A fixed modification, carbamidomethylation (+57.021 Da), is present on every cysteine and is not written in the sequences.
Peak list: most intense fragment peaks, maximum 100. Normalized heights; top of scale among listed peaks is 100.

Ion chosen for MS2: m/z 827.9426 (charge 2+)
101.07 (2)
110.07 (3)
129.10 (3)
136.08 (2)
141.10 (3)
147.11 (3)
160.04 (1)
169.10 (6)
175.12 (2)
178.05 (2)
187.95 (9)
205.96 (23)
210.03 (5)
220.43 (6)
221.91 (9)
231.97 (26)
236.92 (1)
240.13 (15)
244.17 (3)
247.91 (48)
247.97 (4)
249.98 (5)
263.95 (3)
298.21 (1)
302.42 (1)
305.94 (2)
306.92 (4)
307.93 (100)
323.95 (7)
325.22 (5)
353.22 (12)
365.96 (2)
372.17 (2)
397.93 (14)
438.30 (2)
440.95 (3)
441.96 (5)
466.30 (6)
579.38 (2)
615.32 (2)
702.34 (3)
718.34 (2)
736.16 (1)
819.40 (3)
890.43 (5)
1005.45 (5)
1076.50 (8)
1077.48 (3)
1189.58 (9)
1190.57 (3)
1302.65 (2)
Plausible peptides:
* PAALLLADATAQGAESR (0.99)
Chemical formula: C70H119N21O25
Order taken from the database: P1-A2, A11-S16
Explained peaks:
175.12 → y1
718.34 → y7
819.40 → y8
890.43 → y9
1005.45 → y10
1076.50 → y11
1189.58 → y12
1302.65 → y13
169.10 → b2
240.13 → b3
353.22 → b4
466.30 → b5
579.38 → b6
141.10 → a2
325.22 → a4
438.30 → a5
101.07 → immonium Q

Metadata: Proteolytic enzyme: trypsin. The instrument was Orbitrap Fusion. Fragments with a clear isotope pattern were recalculated as singly charged ions.